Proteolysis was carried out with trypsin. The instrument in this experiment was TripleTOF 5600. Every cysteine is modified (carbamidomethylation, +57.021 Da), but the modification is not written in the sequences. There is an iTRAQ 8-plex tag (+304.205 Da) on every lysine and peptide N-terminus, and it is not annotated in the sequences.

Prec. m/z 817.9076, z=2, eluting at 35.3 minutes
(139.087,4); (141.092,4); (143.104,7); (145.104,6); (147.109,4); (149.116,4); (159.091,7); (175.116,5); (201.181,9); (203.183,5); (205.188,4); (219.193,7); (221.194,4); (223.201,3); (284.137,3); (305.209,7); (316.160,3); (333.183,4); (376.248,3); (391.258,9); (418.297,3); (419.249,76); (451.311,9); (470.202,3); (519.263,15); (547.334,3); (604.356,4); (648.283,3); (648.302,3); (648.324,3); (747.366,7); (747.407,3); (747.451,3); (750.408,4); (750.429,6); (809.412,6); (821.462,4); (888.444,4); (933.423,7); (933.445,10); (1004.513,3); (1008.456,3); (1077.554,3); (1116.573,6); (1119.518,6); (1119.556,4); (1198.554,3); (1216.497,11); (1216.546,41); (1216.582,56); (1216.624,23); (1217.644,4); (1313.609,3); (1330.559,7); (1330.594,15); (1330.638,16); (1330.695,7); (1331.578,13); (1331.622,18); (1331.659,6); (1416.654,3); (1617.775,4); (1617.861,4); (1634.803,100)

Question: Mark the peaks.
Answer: 159.09 immonium W; 175.12 y1; 305.21 cleaved tag; 316.16 y3-NH3; 333.18 y3; 391.26 a1; 419.25 b1; 470.20 int(PWGE); 519.26 y4; 648.30 y5; 747.37 y6; 809.41 precursor-NH3^2; 888.44 b5; 933.45 y8; 1116.57 b7; 1119.52 y9; 1198.55 y10-H2O; 1216.58 y10; 1634.80 precursor

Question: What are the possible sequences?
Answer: {"NPWGEVEWTGR": 0.99}

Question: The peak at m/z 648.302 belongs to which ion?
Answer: The peak at m/z 648.302 is y5: the last 5 residues (EWTGR), charge 1+.

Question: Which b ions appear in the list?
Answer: b1, b5 and b7.

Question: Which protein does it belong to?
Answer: Calpain-2 catalytic subunit (CAPN2, A0ABI7WJN4), residues 286 to 296.